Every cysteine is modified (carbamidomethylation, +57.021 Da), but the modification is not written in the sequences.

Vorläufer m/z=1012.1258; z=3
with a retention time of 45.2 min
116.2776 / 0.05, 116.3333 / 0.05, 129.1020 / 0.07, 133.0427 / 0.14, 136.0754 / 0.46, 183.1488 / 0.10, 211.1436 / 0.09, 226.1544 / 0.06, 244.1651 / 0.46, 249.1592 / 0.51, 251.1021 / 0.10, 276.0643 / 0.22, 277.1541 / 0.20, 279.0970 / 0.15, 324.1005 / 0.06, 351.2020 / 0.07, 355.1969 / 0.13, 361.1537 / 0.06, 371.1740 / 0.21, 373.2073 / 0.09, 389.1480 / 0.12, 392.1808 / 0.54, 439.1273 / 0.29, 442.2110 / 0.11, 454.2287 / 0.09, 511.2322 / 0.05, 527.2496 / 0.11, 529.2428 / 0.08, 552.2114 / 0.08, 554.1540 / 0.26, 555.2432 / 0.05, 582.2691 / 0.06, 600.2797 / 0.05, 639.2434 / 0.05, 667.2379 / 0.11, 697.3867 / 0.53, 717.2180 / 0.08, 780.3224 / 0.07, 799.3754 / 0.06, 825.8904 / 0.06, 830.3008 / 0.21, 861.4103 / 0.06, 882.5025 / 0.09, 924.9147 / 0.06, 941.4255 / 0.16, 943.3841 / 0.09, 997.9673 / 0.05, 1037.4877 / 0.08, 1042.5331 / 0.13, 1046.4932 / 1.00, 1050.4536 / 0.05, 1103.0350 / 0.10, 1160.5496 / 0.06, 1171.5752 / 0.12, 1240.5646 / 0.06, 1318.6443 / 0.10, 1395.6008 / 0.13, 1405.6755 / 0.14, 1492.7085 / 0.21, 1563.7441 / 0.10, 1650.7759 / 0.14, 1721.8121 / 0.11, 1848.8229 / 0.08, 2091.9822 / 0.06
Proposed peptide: LYDYCDIPLCASASSFECGKPQVEPK
P(correct): 99%
PTMs: only the fixed ones | Precursor mass error: -0.1 ppm | Cleavages seen: 20 of 25 | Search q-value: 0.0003 | Protein match: Plasminogen (Plg, P20918) | Protein positions: 551-576 | Species: Mus musculus | Neutral mass: 3033.356 Da | Residues the ladder does not order: L1-Y2, G19-K20, P21-V23, P25-K26
Peak annotations:
- y2, 244.17
- y3, 373.21
- y6, 697.39
- y8, 882.50
- y9, 1042.53
- y10, 1171.58
- y11, 1318.64
- y12, 1405.68
- y13, 1492.71
- y14, 1563.74
- y15, 1650.78
- y15^2, 825.89
- y16, 1721.81
- y16^2, 861.41
- y17^2, 941.43
- y18^2, 997.97
- y19, 2091.98
- y19^2, 1046.49
- y20^2, 1103.04
- y21^2, 1160.55
- y22^2, 1240.56
- b2, 277.15
- b3, 392.18
- b4, 555.24
- b6, 830.30
- b7, 943.38
- y1-H2O, 129.10
- y2-H2O, 226.15
- y3-H2O, 355.20
- y19-H2O^2, 1037.49
- a2, 249.16
- a4, 527.25
- int IP-CO, 183.15
- int IP, 211.14
- int YD-CO, 251.10
- int CD, 276.06
- int YD, 279.10
- int YC, 324.10
- int PLC, 371.17
- int CDI, 389.15
- int DYC, 439.13
- int PLCA, 442.21
- int PQVE, 454.23
- int PLCAS, 529.24
- int YCDI, 552.21
- int DYCD, 554.15
- int PLCASA, 600.28
- imm. C(cam), 133.04
- imm. Y, 136.08

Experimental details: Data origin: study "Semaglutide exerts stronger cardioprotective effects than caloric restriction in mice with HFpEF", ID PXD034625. Taxonomy: Mus musculus. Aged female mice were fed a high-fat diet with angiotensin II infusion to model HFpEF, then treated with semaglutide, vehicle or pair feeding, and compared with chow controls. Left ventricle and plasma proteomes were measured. Recorded for this sample: material: blood plasma. The protease used was trypsin. Precursors were fragmented using HCD.